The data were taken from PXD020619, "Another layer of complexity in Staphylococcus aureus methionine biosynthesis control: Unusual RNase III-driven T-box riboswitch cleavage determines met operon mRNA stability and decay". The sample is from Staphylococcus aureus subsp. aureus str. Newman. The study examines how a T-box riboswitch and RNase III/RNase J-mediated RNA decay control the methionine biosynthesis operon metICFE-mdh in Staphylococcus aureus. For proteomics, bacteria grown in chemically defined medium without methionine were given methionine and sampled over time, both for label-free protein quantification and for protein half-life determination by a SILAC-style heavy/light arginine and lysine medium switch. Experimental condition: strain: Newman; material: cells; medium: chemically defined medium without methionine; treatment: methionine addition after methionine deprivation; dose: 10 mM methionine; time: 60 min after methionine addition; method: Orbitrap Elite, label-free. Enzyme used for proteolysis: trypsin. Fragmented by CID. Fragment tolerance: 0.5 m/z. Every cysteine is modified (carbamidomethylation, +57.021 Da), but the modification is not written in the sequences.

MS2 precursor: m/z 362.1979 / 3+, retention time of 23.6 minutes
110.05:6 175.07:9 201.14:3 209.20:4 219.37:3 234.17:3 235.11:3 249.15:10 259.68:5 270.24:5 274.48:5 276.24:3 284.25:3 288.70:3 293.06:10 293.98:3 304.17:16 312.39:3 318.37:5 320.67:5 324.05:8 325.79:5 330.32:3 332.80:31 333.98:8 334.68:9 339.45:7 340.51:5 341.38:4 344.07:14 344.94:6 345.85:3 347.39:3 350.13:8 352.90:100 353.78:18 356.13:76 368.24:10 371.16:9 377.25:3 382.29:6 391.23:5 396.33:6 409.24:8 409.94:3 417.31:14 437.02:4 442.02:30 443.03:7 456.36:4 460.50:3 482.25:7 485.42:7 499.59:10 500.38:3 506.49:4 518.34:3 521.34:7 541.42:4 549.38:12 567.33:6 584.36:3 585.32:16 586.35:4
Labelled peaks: 175.07 y1+ +R, 304.17 y2+ +E, 417.31 y3+ +I, 518.34 y4+ +T, 276.24 b2+ +FK, 567.33 b5+ +GAY, 334.68 b6++ +T, 356.13 prec-H2O+++
Top hit: FKGAYTIER (99%)
Modifications: none
Elemental formula: C50H77N13O14
Cleavages seen: 5 of 8
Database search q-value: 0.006
Protein match: Peptidyl-tRNA hydrolase (pth, A6QEF5)
Protein positions: 42-50
Organism: Staphylococcus aureus
Order taken from the database: F1-K2, G3-Y5